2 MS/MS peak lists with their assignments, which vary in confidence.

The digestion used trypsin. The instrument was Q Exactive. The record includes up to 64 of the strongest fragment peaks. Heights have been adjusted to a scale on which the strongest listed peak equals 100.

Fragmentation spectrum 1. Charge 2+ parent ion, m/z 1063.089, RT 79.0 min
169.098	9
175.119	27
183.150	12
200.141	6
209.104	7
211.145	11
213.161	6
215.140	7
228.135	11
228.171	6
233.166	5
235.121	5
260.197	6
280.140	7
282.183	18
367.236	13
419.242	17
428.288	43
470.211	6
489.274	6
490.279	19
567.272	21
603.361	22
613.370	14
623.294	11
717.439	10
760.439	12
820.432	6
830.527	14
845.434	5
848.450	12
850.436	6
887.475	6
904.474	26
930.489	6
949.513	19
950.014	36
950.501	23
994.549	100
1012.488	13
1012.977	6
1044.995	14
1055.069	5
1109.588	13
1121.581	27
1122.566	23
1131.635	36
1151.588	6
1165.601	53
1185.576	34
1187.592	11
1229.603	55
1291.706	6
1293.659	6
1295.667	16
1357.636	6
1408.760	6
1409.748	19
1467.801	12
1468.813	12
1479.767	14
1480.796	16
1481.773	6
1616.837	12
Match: VKPIAHAIWDPHFGQPAIK (likely) / VKPIAHAIWDPHFGQPALK (unlikely)
Observed mass: 2124.163 Da
What each peak is (top candidate): 211.15 -> b2-NH3, 228.17 -> b2, 260.20 -> y2, 280.14 -> AHA internal, 282.18 -> PIA internal, 419.24 -> PIAH internal, 428.29 -> y4, 490.28 -> PIAHA internal, 567.27 -> PHFGQ internal, 603.36 -> PIAHAI internal, 613.37 -> y6, 717.44 -> b7, 760.44 -> y7, 830.53 -> b8, 949.51 -> y17^2+, 950.01 -> y17^2+ isotope, 994.55 -> y9, 1109.59 -> y10, 1131.64 -> b10, 1295.67 -> y11, 1408.76 -> y12, 1479.77 -> y13, 1616.84 -> y14

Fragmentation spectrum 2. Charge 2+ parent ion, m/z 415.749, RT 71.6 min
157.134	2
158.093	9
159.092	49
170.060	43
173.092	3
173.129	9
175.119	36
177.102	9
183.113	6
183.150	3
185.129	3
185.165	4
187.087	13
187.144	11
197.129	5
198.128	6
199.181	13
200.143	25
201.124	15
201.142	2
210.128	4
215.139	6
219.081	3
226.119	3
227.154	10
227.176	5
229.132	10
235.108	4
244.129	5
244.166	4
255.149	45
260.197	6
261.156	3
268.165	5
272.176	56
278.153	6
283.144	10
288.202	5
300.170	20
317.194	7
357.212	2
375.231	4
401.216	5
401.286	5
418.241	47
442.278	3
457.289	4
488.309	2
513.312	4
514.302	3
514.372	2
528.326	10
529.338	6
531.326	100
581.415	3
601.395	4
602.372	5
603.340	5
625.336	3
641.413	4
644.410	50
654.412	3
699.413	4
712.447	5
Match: WLITAAR (possible) / WIITAAR (possible)
Observed mass: 829.483 Da
What each peak is (top candidate): 158.09 -> y1-NH3, 159.09 -> imm(W), 173.09 -> TA internal, 175.12 -> y1, 187.14 -> IT-CO internal, 197.13 -> IT-H2O internal, 199.18 -> LI-CO internal, 215.14 -> IT internal, 226.12 -> TAA-H2O internal, 227.18 -> LI internal, 229.13 -> y2-NH3, 244.13 -> TAA internal, 272.18 -> a2, 300.17 -> b2, 317.19 -> y3, 357.21 -> ITAA internal, 401.22 -> y4-NH3, 418.24 -> y4, 513.31 -> y5-H2O, 514.30 -> b4, 531.33 -> y5, 644.41 -> y6